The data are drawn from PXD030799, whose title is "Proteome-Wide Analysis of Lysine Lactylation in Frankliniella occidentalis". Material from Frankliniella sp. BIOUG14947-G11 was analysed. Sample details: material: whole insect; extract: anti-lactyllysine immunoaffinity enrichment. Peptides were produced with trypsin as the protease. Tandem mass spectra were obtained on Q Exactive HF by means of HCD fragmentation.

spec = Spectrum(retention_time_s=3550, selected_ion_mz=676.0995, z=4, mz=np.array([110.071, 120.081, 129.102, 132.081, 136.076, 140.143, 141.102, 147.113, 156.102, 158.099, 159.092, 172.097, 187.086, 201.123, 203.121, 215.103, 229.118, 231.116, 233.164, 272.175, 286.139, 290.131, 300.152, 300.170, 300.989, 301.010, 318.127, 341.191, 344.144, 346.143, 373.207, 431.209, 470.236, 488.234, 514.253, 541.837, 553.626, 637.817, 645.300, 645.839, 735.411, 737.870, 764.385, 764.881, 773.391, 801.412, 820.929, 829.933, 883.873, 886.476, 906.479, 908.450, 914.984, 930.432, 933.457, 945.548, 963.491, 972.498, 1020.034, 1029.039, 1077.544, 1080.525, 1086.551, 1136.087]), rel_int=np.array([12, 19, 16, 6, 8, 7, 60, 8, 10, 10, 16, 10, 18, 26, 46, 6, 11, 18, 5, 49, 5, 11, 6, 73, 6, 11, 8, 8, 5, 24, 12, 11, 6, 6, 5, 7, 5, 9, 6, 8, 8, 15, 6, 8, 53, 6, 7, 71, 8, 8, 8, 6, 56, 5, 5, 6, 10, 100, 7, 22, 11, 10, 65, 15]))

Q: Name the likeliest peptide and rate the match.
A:
  IWMVDIDGLLAK(+72.02)DRPEGHLEGHK (0.85)
  something else (0.15)

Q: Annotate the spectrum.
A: 110.071 [imm H] | 129.102 [y1-18] | 147.113 [y1] | 159.092 [imm W] | 201.123 [internal DI-28] | 203.121 [internal MV-28] | 215.103 [internal VD] | 229.118 [internal DI] | 231.116 [internal MV] | 272.175 [a2] | 286.139 [internal IDG] | 290.131 [internal WM-28] | 300.170 [b2] | 318.127 [internal WM] | 341.191 [y3] | 344.144 [internal DID] | 346.143 [internal MVD] | 431.209 [b3] | 470.236 [y4] | 553.626 [y14^3] | 637.817 [y11^2] | 645.300 [b5] | 737.870 [y12^2] | 764.385 [y13-18^2] | 764.881 [y13-17^2] | 773.391 [y13^2] | 801.412 [y21^3] | 820.929 [y14-18^2] | 829.933 [y14^2] | 886.476 [y15^2] | 906.479 [y16-17^2] | 914.984 [y16^2] | 930.432 [b8] | 963.491 [y17-18^2] | 972.498 [y17^2] | 1020.034 [y18-18^2] | 1029.039 [y18^2] | 1077.544 [y19-18^2] | 1086.551 [y19^2] | 1136.087 [y20^2]

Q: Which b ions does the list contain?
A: b2, b3, b5 and b8.

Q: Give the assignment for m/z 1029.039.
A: The peak at m/z 1029.039 belongs to y18^2, i.e. the last 18 residues (IDGLLAKDRPEGHLEGHK), charge 2+.